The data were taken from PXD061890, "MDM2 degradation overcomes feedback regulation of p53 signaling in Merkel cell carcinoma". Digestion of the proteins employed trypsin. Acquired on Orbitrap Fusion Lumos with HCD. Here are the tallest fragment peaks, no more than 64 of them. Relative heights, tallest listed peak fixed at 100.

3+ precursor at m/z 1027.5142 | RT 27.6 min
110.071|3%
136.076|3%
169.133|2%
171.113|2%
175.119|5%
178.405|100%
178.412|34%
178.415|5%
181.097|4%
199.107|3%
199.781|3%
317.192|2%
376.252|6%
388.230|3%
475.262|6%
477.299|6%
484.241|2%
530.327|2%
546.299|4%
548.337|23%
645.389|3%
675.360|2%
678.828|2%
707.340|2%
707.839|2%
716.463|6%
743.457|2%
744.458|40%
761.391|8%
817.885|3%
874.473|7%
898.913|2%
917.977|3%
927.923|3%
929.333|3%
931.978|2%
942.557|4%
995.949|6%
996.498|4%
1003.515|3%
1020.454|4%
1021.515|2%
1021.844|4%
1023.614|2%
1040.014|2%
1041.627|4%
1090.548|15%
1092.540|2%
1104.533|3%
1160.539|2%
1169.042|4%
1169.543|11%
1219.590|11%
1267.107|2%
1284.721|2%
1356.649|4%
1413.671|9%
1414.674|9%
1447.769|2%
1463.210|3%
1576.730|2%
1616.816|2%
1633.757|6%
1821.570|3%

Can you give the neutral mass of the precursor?
3079.521 Da, the result of (m/z minus 1.00728) times 3.

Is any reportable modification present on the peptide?
Yes, the peptide is modified: a TMTpro tag on the N-terminus.

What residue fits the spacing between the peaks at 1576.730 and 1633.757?
Gap of 57.027 observed, consistent with residue mass 57.021 for glycine (G).

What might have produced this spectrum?
1. (tmtpro)-ATAPVPTVGEGYGYGHESELSQASAAAR (prob. 99%)

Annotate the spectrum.
* 110.071 = imm. H
* 136.076 = imm. Y
* 171.113 = internal PT-CO
* 175.119 = y1
* 181.097 = internal PT-H2O
* 199.107 = internal PT
* 317.192 = y3
* 376.252 = b1
* 388.230 = y4
* 475.262 = y5
* 477.299 = b2
* 484.241 = internal PTVGE
* 530.327 = b3-H2O
* 546.299 = y6
* 548.337 = b3
* 645.389 = b4
* 678.828 = y13^2+
* 707.340 = y14^2+
* 707.839 = y14^2+ iso1
* 716.463 = a5
* 744.458 = b5
* 761.391 = y8
* 874.473 = y9
* 898.913 = y17^2+
* 942.557 = b7
* 1003.515 = y10
* 1020.454 = y20^2+
* 1021.515 = prec-H2O^3+
* 1021.844 = prec-NH3^3+
* 1023.614 = b8-H2O
* 1041.627 = b8
* 1090.548 = y11
* 1169.042 = y23^2+
* 1219.590 = y12
* 1267.107 = y25^2+
* 1284.721 = b11
* 1356.649 = y13
* 1413.671 = y14
* 1414.674 = y14 iso1
* 1447.769 = b12
* 1576.730 = y15
* 1633.757 = y16

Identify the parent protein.
RNA-binding protein 4 (RBM4, Q9BWF3), residues 314 to 341.